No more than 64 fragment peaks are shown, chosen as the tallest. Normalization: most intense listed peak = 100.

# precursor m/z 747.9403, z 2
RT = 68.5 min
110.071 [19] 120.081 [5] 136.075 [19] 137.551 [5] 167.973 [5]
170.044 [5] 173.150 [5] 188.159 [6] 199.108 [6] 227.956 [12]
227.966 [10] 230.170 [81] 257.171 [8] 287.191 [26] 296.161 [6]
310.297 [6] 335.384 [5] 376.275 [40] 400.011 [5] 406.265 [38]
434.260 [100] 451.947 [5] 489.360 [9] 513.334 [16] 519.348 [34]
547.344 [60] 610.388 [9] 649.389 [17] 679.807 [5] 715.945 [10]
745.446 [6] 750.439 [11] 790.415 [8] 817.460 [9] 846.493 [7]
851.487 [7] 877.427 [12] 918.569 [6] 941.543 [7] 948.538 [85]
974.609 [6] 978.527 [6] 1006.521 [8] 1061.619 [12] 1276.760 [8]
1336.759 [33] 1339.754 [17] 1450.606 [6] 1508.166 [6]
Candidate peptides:
#1 [TMT6plex]-GFIPTTC[Carbamidomethyl]LK[TMT6plex] | almost certain, 99%
Error: -1.4 ppm; Explained intensity: 67%; From protein: Troponin C, isoform 3 (TpnC73F, P47949); Location: 105-113; Species: Drosophila melanogaster; Precursor neutral mass: 1493.866 Da; Order not fixed by the main ion series: none
What each peak is: 120.081 [imm(F)]; 199.108 [internal PT]; 230.170 [whole tag]; 287.191 [b1]; 376.275 [y1]; 406.265 [a2]; 434.260 [b2]; 489.360 [y2]; 519.348 [a3]; 547.344 [b3]; 649.389 [y3]; 745.446 [b5]; 750.439 [y4]; 846.493 [b6]; 851.487 [y5]; 948.538 [y6]; 978.527 [a7]; 1006.521 [b7]; 1061.619 [y7]

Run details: The sample was sourced from Drosophila melanogaster. Sample conditions: material: embryos; time: 18-24 h after egg laying; extract: anti-HA immunoprecipitation; mixed conditions: BRWD3-HA IP and Oregon-R control IP, 3 replicates each. Protease: trypsin. The instrument was Orbitrap Fusion, and the fragmentation method was HCD.